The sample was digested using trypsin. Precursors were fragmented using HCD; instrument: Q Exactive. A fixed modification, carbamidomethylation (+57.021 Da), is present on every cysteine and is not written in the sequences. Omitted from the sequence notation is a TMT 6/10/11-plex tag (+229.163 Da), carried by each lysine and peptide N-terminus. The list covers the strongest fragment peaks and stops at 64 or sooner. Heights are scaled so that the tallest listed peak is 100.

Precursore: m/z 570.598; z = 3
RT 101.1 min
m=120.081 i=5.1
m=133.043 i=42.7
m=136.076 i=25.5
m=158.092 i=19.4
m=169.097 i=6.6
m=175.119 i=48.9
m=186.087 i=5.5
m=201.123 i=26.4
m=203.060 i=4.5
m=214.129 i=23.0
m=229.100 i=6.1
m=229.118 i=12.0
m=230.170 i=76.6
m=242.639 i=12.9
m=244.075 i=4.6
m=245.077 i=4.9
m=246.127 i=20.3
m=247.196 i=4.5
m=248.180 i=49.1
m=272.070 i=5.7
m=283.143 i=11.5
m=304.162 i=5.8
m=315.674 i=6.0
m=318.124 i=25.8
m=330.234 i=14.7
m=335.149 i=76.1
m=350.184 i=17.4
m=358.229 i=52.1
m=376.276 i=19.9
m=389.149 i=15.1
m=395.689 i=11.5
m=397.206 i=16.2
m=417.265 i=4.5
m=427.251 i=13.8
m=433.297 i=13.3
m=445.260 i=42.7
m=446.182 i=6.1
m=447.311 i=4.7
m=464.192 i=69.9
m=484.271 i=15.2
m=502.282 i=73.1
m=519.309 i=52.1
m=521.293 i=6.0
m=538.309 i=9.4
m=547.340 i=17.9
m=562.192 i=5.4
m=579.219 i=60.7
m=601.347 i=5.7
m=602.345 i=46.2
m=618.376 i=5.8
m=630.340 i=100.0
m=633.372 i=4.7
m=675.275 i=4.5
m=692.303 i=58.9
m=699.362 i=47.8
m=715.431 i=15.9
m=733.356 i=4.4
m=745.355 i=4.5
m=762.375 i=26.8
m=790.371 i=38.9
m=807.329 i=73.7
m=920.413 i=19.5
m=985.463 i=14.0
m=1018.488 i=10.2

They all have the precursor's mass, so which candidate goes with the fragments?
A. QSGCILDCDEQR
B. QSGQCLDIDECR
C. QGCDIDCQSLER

Final answer: B, QSGQCLDIDECR. Matched b and y ions per candidate: 4 for A, 13 for B and 3 for C.

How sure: 0.99
Labelled peaks:
b4+ 630.340
tag ion 230.170
y2+ 335.149
y6+ 807.329
b3+ 502.282
y3+ 464.192
y4+ 579.219
y5+ 692.303
b1+ 358.229
y1+ 175.119
a4+ 602.345
imm(C(cam)) 133.043
b2+ 445.260
b5+ 790.371
a5+ 762.375
int. LD-CO 201.123
y2-NH3+ 318.124
y7+ 920.413
y1-NH3+ 158.092
b3-H2O+ 484.271
int. CLD 389.149
a1+ 330.234
b2-H2O+ 427.251
int. LD 229.118
b7+ 1018.488
y3-H2O+ 446.182
int. GQ 186.087
y4-NH3+ 562.192
int. DE 245.077
a2+ 417.265
y5-NH3+ 675.275